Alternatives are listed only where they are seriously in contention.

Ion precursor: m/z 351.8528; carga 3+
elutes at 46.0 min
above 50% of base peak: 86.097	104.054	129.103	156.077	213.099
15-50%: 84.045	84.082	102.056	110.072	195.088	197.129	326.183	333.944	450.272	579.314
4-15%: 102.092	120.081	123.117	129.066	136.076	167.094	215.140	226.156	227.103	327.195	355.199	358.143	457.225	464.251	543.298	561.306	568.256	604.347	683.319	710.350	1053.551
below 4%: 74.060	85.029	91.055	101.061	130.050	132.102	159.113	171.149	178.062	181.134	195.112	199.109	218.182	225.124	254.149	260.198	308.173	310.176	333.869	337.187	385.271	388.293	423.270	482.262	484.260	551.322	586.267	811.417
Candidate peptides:
#1 EIKPEMIGH: 99%
Formula: C46H76N12O14S; Error: +3.9 ppm; Intensity explained: 71%; Measured neutral mass: 1052.537 Da; Order not shown by the fragments: E1-I2
Interpreted peaks:
ion	m/z
y1	156.08
y2	213.10
y3	326.18
y4	457.23
y5	586.27
y6	683.32
y7	811.42
y2-H2O	195.09
y3-H2O	308.17
y5-H2O	568.26
b2-H2O	225.12
b4-H2O	450.27
b5-H2O	579.31
b6-H2O	710.35
a1	102.06
a2	215.14
int. PE-CO	199.11
int. KP	226.16
int. PE	227.10
int. KPE-H2O	337.19
int. KPE	355.20
int. PEM	358.14
Imm-E-H2O	84.05
Imm-K-NH3	84.08
Imm-L/I	86.10
Imm-M	104.05
Imm-H	110.07

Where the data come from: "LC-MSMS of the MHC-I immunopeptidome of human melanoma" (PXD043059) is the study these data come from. In terms of species, the sample is from Homo sapiens. Sample conditions: extract: MHC class I immunoprecipitated peptides. Enzyme field: none; sample not digested. Measured on orbitrap.